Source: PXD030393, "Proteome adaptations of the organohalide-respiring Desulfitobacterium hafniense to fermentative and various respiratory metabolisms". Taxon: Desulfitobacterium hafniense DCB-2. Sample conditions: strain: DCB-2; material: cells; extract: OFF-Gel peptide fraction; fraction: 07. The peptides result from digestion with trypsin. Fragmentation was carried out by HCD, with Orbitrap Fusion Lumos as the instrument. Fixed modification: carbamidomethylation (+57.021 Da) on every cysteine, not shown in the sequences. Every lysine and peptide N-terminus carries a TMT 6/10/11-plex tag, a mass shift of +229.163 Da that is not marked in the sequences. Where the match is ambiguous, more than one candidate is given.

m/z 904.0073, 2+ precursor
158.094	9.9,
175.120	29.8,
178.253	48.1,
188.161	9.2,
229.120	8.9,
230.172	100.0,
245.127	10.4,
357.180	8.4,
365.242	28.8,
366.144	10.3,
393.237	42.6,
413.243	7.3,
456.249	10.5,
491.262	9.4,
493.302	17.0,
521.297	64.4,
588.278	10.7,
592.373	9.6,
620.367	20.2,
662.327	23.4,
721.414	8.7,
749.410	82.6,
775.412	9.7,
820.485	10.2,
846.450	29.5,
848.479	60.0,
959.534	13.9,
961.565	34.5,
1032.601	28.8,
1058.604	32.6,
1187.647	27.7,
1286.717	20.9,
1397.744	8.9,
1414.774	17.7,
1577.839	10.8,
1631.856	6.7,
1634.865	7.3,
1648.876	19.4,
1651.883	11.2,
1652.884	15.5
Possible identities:
1. YQVEVIAIGNGTASR | 99%
PTMs: only the fixed ones | Mass error: +9.0 ppm | Explained intensity: 85% | Bond coverage: 10 of 14 | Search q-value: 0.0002 | From protein: RNA binding S1 domain protein (Dhaf_1388, B8G2C6) | Precursor neutral mass: 1806.000 Da
Interpreted peaks:
m/z 158.094: y1-NH3
m/z 175.120: y1
m/z 229.120: internal-VE
m/z 230.172: intact tag
m/z 245.127: y2-NH3
m/z 357.180: internal-QVE
m/z 365.242: a1
m/z 393.237: b1
m/z 413.243: internal-EVIA
m/z 456.249: internal-QVEV
m/z 491.262: y5
m/z 493.302: a2
m/z 521.297: b2
m/z 588.278: y6-NH3
m/z 592.373: a3
m/z 620.367: b3
m/z 662.327: y7
m/z 721.414: a4
m/z 749.410: b4
m/z 775.412: y8
m/z 820.485: a5
m/z 846.450: y9
m/z 848.479: b5
m/z 959.534: y10
m/z 961.565: b6
m/z 1032.601: b7
m/z 1058.604: y11
m/z 1187.647: y12
m/z 1286.717: y13
m/z 1397.744: y14-NH3
m/z 1414.774: y14